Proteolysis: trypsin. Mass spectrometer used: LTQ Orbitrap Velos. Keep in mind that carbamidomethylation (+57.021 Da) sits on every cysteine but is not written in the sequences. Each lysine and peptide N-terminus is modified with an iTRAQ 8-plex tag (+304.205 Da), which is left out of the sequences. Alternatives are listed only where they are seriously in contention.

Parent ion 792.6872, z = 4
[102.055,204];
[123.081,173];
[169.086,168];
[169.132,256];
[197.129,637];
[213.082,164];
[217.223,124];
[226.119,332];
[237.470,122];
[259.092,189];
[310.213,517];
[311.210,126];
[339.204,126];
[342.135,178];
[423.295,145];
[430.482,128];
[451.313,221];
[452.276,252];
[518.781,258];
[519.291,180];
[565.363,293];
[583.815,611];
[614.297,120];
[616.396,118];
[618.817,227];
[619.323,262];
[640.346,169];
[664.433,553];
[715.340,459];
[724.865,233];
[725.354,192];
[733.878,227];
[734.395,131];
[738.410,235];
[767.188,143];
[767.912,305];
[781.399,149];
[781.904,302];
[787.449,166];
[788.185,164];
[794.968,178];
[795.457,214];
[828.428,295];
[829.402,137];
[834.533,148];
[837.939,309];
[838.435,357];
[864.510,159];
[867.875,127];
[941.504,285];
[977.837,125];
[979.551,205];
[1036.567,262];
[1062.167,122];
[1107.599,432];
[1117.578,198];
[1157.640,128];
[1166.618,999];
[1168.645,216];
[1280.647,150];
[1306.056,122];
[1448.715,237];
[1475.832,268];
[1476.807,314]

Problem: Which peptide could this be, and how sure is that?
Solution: FLVEADGAEETLLPVLPQLLTEYFR (prob. 0.99)

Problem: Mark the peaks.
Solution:
1166.618 y9
583.815 y9 2+
664.433 b3
310.213 int LPV
715.340 y5
1107.599 b8
828.428 y6
565.363 b2
941.504 y7
1475.832 y12
1036.567 b7
452.276 b1
1448.715 b11-H2O
738.410 y12 2+
979.551 b6
102.055 immonium E
794.968 y13 2+
640.346 y10 2+
788.185 parent-H2O 4+
864.510 b5
423.295 int LLPV
339.204 int LPQ
614.297 y4

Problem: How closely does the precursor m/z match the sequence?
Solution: Calc. m/z 792.6850, error +2.8 ppm.

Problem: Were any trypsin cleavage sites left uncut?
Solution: None were missed.